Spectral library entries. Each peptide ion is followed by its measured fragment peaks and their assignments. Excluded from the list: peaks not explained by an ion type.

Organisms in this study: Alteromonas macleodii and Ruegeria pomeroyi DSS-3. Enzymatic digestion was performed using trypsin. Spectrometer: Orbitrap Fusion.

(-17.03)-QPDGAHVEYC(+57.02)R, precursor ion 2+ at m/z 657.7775
158.092 7 = y1-NH3
175.118 60 = y1
181.097 15 = a2
209.091 29 = b2
209.140 13 = internal HV-CO
229.118 5 = internal VE
237.134 6 = internal HV
244.093 4 = internal DGA
266.124 13 = internal GAH
318.123 13 = y2-NH3
324.118 18 = b3
335.148 21 = y2
353.146 13 = a4
381.140 52 = b4
424.182 5 = a5
432.195 62 = y6^2
452.180 5 = b5
496.220 25 = y8^2
498.213 40 = y3
553.741 11 = y9^2
561.239 36 = a6
571.229 5 = b6-H2O
589.235 69 = b6
609.243 5 = y4-H2O
627.254 93 = y4
648.777 20 = p-H2O^2
660.308 6 = a7
688.306 22 = b7
726.323 100 = y5
817.344 25 = b8
863.380 62 = y6
Assignment confidence: 99%

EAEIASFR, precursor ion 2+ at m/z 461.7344
157.133 7 = internal IA-CO
158.092 6 = y1-NH3
159.076 1 = internal AS
173.092 23 = a2
175.119 22 = y1
183.076 23 = b2-H2O
185.128 4 = internal IA
201.086 13 = b2
207.112 6 = internal SF-CO
215.138 8 = internal EI-CO
225.123 2 = internal EI-H2O
235.107 4 = internal SF
240.631 1 = y4^2
243.133 3 = internal EI
296.160 1 = internal AEI-H2O
305.160 9 = y2-NH3
312.118 14 = b3-H2O
314.171 1 = internal AEI
322.186 10 = y2
330.129 6 = b3
392.192 5 = y3-NH3
409.218 39 = y3
425.202 3 = b4-H2O
480.255 100 = y4
496.238 2 = b5-H2O
575.330 1 = y5-H2O
576.318 2 = y5-NH3
593.339 40 = y5
704.370 9 = y6-H2O
722.381 25 = y6
793.418 4 = y7
Assignment confidence: 99%

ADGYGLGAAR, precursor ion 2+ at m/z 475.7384
157.108 1 = y1-H2O
158.092 5 = y1-NH3
159.076 14 = a2
171.113 4 = internal GL
173.056 1 = internal DG
175.119 21 = y1
187.071 24 = b2
193.097 21 = internal GY-CO
200.103 2 = internal GAA
221.092 6 = internal GY
226.082 2 = b3-H2O
228.134 2 = internal GLG
229.130 6 = y2-NH3
242.150 3 = internal LGA
244.093 17 = b3
246.156 4 = y2
278.114 5 = internal GYG
299.171 2 = internal GLGA
300.167 2 = y3-NH3
317.193 4 = y3
336.118 3 = internal DGY
357.187 6 = y4-NH3
374.214 49 = y4
393.141 2 = internal DGYG
446.166 2 = b5-H2O
470.275 1 = y5-NH3
487.299 17 = y5
527.294 5 = y6-NH3
544.320 100 = y6
707.384 12 = y7
764.404 35 = y8
879.430 6 = y9
Assignment confidence: 99%

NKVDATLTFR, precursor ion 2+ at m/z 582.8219
158.092 7 = y1-NH3
159.076 5 = internal DA-CO
175.119 37 = y1
187.071 8 = internal DA
187.143 3 = internal TL-CO
215.138 2 = internal TL
221.128 13 = internal TF-CO
225.134 6 = b2-H2O
226.118 39 = b2-NH3
243.145 33 = b2
249.124 2 = internal TF
322.186 2 = y2
324.203 9 = b3-H2O
325.185 10 = b3-NH3
342.213 28 = b3
406.207 2 = y3-NH3
423.234 6 = y3
525.800 13 = y9^2
536.317 7 = y4
574.309 8 = p-NH3^2
637.365 14 = y5
708.404 47 = y6
823.429 100 = y7
922.498 95 = y8
Assignment confidence: 99%

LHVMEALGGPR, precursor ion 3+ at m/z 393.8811
155.081 4 = internal GP
157.133 10 = internal AL-CO
158.092 5 = y1-NH3
171.113 2 = internal LG
175.119 18 = y1
185.128 5 = internal AL
203.119 2 = internal VM-CO
209.139 3 = internal HV-CO
212.103 5 = internal GGP
223.156 4 = a2
228.134 2 = internal LGG
231.116 2 = internal VM
237.134 5 = internal HV
250.152 2 = y5^2
251.150 29 = b2
255.145 17 = y2-NH3
272.171 13 = y2
312.166 4 = y3-NH3
325.186 2 = internal LGGP
329.192 8 = y3
332.126 2 = internal MEA
350.218 26 = b3
369.187 11 = y4-NH3
386.214 100 = y4
481.258 5 = b4
482.270 2 = y5-NH3
497.216 3 = internal HVME
499.298 14 = y5
570.339 5 = y6
610.301 10 = b5
653.340 4 = a6
681.337 13 = b6
699.379 2 = y7
Assignment confidence: 99%